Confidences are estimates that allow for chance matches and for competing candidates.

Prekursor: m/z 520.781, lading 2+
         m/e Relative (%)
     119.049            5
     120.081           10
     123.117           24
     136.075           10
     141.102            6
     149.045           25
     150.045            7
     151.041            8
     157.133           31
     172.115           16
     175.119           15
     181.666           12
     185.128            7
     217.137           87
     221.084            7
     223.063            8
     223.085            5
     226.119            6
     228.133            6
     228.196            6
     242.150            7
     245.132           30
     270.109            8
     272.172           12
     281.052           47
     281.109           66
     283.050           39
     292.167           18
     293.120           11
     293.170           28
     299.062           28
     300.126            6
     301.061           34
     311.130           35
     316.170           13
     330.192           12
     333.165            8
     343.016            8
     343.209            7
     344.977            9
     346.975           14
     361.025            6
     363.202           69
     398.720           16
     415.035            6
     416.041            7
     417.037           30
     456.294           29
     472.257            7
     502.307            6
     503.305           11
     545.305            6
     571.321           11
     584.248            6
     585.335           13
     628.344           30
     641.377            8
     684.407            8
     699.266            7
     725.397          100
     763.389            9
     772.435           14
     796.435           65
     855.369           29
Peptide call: MIAPGDIAPR, very strong
Formula: C45H77N13O13S; Calculated monoisotopic mass: 1039.5485 Da; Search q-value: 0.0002; Organism: Mycobacterium tuberculosis; Neutral mass: 1039.547 Da; Order taken from the database: M1-I2
Peak assignments: y(1) 175.119, a(2) 217.137, int APG 226.119, b(2) 245.132, int PGD 270.109, y(2) 272.172, b(3) 316.170, y(3) 343.209, y(7)^2 363.202, y(8)^2 398.720, y(4) 456.294, y(5) 571.321, y(6) 628.344, y(7) 725.397, y(8) 796.435

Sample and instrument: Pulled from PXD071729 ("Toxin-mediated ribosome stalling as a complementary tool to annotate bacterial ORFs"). The specimen is from Mycobacterium tuberculosis H37Rv. Proteolysis was carried out with trypsin. Spectra from Orbitrap Eclipse.